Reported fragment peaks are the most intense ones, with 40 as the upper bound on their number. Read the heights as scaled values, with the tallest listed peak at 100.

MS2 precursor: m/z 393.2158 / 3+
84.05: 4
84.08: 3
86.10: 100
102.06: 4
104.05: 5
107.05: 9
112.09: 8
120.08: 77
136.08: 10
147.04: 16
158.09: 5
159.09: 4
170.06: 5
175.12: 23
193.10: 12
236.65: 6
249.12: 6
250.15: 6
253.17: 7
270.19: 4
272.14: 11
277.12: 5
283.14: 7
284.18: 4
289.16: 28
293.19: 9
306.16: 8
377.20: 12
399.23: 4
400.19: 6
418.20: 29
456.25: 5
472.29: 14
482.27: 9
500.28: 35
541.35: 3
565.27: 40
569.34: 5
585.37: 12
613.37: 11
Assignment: IRETIFENR
Estimated confidence: high
Calculated monoisotopic mass: 1176.6251 Da
Share of listed intensity explained: 79%
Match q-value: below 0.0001
Source protein: UDP-N-acetylglucosamine 1-carboxyvinyltransferase (murA, B8GZB1)
Measured neutral mass: 1176.626 Da
Order not fixed by the main ion series: I1-R2
Peak assignments:
175.12	y1 +R
289.16	y2 +N
418.20	y3 +E
565.27	y4 +F
283.14	y4^2
270.19	b2 +IR
399.23	b3 +E
500.28	b4 +T
613.37	b5 +I
158.09	y1-NH3
272.14	y2-NH3
400.19	y3-H2O
253.17	b2-NH3
482.27	b4-H2O
472.29	a4
585.37	a5
249.12	FE-CO internal
277.12	FE internal
84.05	imm. E-H2O
86.10	imm. L/I
102.06	imm. E
112.09	imm. R-NH3
120.08	imm. F

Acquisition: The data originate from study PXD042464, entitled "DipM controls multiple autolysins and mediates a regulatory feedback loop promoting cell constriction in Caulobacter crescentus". Organism: Caulobacter vibrioides. The sample: strain: NA1000 derivative; material: cells; extract: anti-FLAG co-immunoprecipitation after formaldehyde crosslinking. The protease used was trypsin. The instrument was Q Exactive Plus, and the fragmentation method was HCD.